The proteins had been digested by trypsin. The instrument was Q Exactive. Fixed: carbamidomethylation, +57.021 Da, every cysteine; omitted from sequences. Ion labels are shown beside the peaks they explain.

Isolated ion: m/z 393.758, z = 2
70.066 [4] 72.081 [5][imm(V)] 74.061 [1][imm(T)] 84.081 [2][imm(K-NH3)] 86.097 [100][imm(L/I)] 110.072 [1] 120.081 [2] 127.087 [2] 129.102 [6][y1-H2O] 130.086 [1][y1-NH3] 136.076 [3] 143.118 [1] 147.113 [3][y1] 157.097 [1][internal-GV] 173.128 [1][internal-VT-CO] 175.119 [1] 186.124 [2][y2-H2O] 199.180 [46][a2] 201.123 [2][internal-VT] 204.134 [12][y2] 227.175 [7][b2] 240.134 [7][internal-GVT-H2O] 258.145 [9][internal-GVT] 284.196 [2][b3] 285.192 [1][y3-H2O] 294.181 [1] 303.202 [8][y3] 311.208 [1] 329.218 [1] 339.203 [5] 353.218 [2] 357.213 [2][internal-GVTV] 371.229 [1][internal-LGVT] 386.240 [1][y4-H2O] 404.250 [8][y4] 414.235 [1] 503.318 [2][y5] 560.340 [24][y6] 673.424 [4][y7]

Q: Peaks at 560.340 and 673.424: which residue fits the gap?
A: The difference is 113.084, which corresponds to leucine or isoleucine (L/I), residue mass 113.084.

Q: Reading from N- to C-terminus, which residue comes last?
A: Residue: lysine (K).

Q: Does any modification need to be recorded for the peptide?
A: Nope.

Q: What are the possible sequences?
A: {"LLGVTVGK": "99%"}